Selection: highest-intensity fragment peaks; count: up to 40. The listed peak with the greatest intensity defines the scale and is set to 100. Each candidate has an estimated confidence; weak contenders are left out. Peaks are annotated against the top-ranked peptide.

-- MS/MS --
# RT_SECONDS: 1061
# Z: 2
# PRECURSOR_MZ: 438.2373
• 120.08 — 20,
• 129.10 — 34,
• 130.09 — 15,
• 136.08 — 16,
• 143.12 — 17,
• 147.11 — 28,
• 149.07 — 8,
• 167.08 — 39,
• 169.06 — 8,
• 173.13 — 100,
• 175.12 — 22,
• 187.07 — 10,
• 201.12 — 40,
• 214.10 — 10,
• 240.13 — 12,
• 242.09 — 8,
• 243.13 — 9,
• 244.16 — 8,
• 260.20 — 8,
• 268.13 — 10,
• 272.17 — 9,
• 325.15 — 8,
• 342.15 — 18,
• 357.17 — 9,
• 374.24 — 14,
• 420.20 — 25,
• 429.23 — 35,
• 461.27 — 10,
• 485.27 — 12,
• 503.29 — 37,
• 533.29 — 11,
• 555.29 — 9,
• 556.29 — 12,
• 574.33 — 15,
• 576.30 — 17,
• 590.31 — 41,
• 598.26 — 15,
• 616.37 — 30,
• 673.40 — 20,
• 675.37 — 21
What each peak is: 129.10 (y1-H2O), 130.09 (y1-NH3), 147.11 (y1), 242.09 (b2-H2O), 260.20 (y2), 374.24 (y3), 429.23 (p-H2O^2), 485.27 (y4-H2O), 503.29 (y4), 598.26 (b5-H2O), 616.37 (y5)
Best hit: QMLENLK (confidence 0.99)
Mods: none
Precursor mass error: +2.1 ppm
Cleavages seen: 5 of 6
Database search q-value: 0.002

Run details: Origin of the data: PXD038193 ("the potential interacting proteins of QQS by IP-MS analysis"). The material is from Arabidopsis thaliana. Experimental condition: material: anthers; time: flower stage 12-15; genotype: wild type; extract: anti-FLAG immunoprecipitation. The digest was prepared with trypsin. Mass spectrometer: LTQ. Fragmentation method: HCD.